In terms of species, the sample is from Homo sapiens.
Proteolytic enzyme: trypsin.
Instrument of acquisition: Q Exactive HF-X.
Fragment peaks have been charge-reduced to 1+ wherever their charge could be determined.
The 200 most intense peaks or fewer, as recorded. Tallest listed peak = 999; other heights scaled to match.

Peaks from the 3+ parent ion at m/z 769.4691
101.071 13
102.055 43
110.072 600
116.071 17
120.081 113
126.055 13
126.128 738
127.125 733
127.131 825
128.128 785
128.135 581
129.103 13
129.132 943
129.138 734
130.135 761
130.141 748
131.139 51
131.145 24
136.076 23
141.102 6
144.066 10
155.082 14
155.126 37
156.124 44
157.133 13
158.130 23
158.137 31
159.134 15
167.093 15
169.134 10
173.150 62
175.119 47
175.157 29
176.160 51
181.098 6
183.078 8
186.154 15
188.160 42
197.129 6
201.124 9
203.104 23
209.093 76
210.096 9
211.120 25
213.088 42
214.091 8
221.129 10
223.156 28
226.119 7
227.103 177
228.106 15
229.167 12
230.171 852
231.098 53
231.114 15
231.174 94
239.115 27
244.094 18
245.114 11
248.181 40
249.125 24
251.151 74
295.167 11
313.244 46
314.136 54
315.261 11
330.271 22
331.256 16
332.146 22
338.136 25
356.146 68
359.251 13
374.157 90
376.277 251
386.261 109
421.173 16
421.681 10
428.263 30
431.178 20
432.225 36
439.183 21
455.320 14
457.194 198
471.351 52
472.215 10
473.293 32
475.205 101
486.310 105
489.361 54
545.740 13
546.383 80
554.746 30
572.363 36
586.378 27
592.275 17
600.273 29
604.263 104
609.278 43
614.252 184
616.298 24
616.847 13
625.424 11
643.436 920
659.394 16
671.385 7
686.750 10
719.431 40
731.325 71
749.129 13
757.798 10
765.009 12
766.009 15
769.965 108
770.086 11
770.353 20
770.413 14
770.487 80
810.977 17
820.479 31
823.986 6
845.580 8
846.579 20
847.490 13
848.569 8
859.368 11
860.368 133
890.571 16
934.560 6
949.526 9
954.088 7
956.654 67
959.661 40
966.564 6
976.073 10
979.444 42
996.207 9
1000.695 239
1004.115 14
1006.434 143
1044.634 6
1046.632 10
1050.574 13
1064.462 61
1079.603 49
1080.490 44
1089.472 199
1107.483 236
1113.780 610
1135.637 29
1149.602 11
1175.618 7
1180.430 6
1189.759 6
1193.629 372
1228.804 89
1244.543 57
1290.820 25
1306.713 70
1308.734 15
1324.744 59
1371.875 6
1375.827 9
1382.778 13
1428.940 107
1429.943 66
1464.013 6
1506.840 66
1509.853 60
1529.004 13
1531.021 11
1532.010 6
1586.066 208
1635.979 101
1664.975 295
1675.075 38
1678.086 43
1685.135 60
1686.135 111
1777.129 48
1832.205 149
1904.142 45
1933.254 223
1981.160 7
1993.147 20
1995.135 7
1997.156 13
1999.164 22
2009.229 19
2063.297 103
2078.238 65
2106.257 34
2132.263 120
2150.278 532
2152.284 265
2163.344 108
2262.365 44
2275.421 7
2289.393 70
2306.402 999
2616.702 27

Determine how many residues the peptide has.
Its length is 14 residues.

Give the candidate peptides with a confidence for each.
- (+42.01)-TTETFVK(+229.16)DIK(+229.16)PGLK(+229.16) 0.99

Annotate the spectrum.
precursor at 2306.402 | reporter ion at 129.132 | y4 at 643.436 | tag ion at 230.171 | reporter ion at 127.131 | reporter ion at 128.128 | reporter ion at 130.135 | reporter ion at 130.141 | reporter ion at 126.128 | reporter ion at 129.138 | reporter ion at 127.125 | y6 at 1113.780 | reporter ion at 128.135 | b8 at 1193.629 | y1 at 376.277 | y5 at 1000.695 | y11 at 1933.254 | y8 at 1586.066 | b4-H2O at 457.194 | b2-H2O at 227.103 | y10 at 1832.205 | imm(F) at 120.081 | y9 isotope at 1686.135 | y13 at 2163.344 | b5-H2O at 604.263 | b4 at 475.205 | tag ion isotope at 231.174 | b3 at 374.157 | y7 at 1228.804 | y3 at 546.383 | b9 at 1306.713 | b3-H2O at 356.146 | y9 at 1685.135 | y2 at 489.361 | internal-TET-H2O at 314.136 | y2-H2O at 471.351 | reporter ion at 131.139 | imm(E) at 102.055 | internal-FVK(+229.16)D at 719.431 | internal-VK(+229.16)D at 572.363 | internal-K(+229.16)DI at 586.378 | reporter ion at 131.145 | internal-TET at 332.146 | a1 at 116.071 | b2-H2O isotope at 228.106 | y1-NH3 at 359.251 | y4-H2O at 625.424 | b2 at 245.114 | b1 at 144.066 | b8-H2O at 1175.618

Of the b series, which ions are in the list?
b1, b2, b3, b4, b8 and b9.

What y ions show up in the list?
y1, y2, y3, y4, y5, y6, y7, y8, y9, y10, y11 and y13.